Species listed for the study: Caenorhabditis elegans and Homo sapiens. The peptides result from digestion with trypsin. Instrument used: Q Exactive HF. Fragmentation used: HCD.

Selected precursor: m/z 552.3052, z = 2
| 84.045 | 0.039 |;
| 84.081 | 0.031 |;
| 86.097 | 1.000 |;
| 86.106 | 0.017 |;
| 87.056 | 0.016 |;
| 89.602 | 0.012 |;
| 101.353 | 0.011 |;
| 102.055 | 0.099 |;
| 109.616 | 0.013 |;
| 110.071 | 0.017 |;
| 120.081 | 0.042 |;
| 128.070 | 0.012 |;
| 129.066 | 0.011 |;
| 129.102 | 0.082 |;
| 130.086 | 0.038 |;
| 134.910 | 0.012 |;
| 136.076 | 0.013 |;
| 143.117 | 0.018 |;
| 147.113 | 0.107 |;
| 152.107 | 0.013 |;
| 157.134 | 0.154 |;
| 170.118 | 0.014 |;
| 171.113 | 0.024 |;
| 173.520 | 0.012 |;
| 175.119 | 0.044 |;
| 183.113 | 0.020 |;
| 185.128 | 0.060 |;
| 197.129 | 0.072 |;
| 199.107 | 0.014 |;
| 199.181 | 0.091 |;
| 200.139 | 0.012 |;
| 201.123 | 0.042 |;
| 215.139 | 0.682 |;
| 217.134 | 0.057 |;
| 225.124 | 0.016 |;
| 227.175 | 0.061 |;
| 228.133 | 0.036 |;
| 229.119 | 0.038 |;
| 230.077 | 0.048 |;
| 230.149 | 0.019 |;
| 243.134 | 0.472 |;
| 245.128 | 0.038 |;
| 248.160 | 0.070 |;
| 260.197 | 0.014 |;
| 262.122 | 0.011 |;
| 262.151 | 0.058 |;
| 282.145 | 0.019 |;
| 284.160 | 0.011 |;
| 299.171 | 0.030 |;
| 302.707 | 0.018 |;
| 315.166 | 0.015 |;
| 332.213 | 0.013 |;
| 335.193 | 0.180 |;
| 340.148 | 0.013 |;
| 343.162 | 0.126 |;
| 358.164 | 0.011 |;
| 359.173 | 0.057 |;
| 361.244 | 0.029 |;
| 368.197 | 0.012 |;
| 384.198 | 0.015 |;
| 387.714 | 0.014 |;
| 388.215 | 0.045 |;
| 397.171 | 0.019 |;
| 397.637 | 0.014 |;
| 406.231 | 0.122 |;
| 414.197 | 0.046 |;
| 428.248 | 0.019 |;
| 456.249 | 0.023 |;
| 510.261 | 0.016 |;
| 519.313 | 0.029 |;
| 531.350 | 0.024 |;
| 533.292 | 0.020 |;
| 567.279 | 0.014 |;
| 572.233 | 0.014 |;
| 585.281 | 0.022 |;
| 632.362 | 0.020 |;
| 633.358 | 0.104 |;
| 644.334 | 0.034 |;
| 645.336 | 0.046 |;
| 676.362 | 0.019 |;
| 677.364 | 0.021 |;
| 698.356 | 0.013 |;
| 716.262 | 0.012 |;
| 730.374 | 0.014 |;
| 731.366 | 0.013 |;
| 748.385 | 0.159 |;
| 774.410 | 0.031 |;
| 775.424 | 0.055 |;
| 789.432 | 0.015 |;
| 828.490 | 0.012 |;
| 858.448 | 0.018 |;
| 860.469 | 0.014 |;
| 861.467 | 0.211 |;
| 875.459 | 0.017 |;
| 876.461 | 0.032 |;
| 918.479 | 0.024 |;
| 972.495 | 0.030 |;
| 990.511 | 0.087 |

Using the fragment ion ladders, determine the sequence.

Precursor at m/z 552.3052 and 2+, hence neutral mass 1102.596 Da.

y ladder as read from the C-terminus, with water plus a proton (19.018) as the base:
y1 147.113: +128.095 = K
y2 248.160: +101.047 = T
y3 335.193: +87.033 = S
y4 406.231: +71.038 = A
y5 519.313: +113.082 = L/I
y6 633.358: +114.045 = N
y7 748.385: +115.027 = D
y8 861.467: +113.082 = L/I
y9 990.511: +129.044 = E
Going from the last y ion to the whole peptide (MH+): 113.09 = L/I

matched_peptide = LEIDNLASTK; calculated_mass = 1102.587 Da. Note that the steps do not separate L from I.

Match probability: 99%
Identified fragments:
  86.10 imm L/I
  215.14 a2+
  243.13 b2+
  861.47 y8+
  335.19 y3+
  748.39 y7+
  157.13 internal LA-CO
  343.16 internal IDN
  406.23 y4+
  147.11 y1+
  633.36 y6+
  102.06 imm E
  990.51 y9+
  129.10 y1-H2O+
  248.16 y2+
  185.13 internal LA
  230.08 internal DN
  414.20 internal DNLA
  388.22 y4-H2O+
  201.12 internal ID-CO
  84.05 imm E-H2O
  229.12 internal ID
  130.09 y1-NH3+
  228.13 internal NL
  84.08 imm K-NH3
  972.50 y9-H2O+
  299.17 internal NLA
  519.31 y5+
  456.25 internal IDNL
  230.15 y2-H2O+
  87.06 imm N
  225.12 b2-H2O+
  567.28 b5-H2O+
  730.37 y7-H2O+
  340.15 internal EID-H2O
  200.14 internal NL-CO
  358.16 internal EID